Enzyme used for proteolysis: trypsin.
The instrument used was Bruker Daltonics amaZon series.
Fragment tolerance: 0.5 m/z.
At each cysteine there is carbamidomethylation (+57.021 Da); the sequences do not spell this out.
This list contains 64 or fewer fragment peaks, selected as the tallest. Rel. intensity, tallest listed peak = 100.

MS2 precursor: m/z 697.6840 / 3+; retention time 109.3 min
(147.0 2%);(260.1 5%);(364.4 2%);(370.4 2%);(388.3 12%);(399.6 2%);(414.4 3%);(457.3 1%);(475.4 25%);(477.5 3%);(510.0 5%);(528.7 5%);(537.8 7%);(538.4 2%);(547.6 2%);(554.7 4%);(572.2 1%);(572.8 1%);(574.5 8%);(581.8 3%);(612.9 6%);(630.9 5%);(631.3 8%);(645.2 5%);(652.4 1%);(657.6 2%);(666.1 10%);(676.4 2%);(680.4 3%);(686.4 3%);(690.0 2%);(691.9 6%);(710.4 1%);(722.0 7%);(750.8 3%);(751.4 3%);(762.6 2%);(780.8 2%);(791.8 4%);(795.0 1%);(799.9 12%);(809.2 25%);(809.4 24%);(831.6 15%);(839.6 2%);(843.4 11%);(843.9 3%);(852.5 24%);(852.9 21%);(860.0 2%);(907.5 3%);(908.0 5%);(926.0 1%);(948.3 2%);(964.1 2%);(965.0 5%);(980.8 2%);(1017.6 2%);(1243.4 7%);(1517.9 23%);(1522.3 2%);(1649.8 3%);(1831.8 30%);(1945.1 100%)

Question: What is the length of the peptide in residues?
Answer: Length: 20 residues.

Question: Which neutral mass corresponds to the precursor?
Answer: Taking the proton mass 1.00728 off the m/z and then multiplying by 3 gives 2090.030 Da.

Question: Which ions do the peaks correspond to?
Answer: 147.0 [y1]; 260.1 [y2]; 388.3 [y3]; 475.4 [y4]; 574.5 [y5]; 831.6 [y8]; 1017.6 [y10]; 537.8 [b10 2+]; 581.8 [b11 2+]; 630.9 [b12 2+]; 666.1 [b13 2+]; 1517.9 [b15]; 809.2 [b16 2+]; 852.5 [b17 2+]; 1831.8 [b18]; 1945.1 [b19]; 799.9 [b16-H2O 2+]; 843.4 [b17-H2O 2+]; 907.5 [b18-H2O 2+]; 691.9 [precursor-H2O 3+]

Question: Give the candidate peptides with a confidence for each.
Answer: GGQRPNYDSVSVADAVSQLK
Match probability: 0.99
Runners-up: none

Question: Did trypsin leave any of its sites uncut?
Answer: Missed sites: 0.